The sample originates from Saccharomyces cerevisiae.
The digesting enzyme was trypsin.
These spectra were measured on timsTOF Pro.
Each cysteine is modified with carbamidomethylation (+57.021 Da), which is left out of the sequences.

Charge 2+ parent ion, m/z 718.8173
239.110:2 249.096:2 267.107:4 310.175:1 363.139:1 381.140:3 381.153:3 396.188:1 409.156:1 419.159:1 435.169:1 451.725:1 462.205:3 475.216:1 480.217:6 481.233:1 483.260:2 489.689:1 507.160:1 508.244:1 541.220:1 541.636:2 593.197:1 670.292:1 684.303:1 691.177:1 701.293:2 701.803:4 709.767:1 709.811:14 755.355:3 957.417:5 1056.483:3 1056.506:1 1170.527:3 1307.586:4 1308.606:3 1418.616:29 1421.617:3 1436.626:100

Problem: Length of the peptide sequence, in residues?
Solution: 13 residues in total.

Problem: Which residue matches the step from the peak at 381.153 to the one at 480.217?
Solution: The spacing comes out at 99.064. That corresponds to valine (V), residue mass 99.068.

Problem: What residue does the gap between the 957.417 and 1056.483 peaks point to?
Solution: Observed difference: 99.066. Matching residue: valine (V). Residue mass: 99.068.

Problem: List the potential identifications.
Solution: EHNVSDSADTAYK - confident, 99%

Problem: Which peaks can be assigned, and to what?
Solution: a2+ (239.110), b2-H2O+ (249.096), b2+ (267.107), y2+ (310.175), b3-H2O+ (363.139), b3+ (381.153), b4-H2O+ (462.205), b4+ (480.217), prec-H2O++ (709.811), y7+ (755.355), y9+ (957.417), y10+ (1056.483), y11+ (1170.527), y12+ (1307.586), prec+ (1436.626)